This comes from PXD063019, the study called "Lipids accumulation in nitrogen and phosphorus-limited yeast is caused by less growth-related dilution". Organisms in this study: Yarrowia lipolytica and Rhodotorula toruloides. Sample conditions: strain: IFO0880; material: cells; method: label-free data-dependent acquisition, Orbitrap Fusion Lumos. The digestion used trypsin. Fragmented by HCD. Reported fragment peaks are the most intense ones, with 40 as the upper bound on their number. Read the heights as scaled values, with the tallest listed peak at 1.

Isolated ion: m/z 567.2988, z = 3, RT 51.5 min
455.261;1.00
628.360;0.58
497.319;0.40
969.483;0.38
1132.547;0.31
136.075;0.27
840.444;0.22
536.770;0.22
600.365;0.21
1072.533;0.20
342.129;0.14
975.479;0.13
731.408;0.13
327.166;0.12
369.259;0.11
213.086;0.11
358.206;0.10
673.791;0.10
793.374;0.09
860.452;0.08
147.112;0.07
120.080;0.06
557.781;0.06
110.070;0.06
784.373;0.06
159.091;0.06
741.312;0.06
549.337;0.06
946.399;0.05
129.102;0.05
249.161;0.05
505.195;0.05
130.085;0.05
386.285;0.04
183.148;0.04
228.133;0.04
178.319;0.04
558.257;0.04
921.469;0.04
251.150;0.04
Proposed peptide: RIVQMPDEYLPPNK [almost certain]
Modifications: none
Molecular formula: C76H122N20O22S
Theoretical neutral mass: 1698.8763 Da
Precursor error: -1.0 ppm
Intensity explained: 83%
Cleavages seen: 10 of 13
Residues the ladder does not order: R1-V3, P12-N13
Fragment matches:
129.102: y1-H2O
130.085: y1-NH3
136.075: immonium Y
147.112: y1
213.086: internal PD
228.133: y4^2+
249.161: b4^2+
342.129: internal PDE
358.206: y3
369.259: b3
455.261: y4
497.319: b4
505.195: internal PDEY
536.770: y9^2+
558.257: b9-NH3^2+
600.365: a5
628.360: b5
731.408: y6
840.444: b7
860.452: y7
969.483: b8
975.479: y8
1072.533: y9
1132.547: b9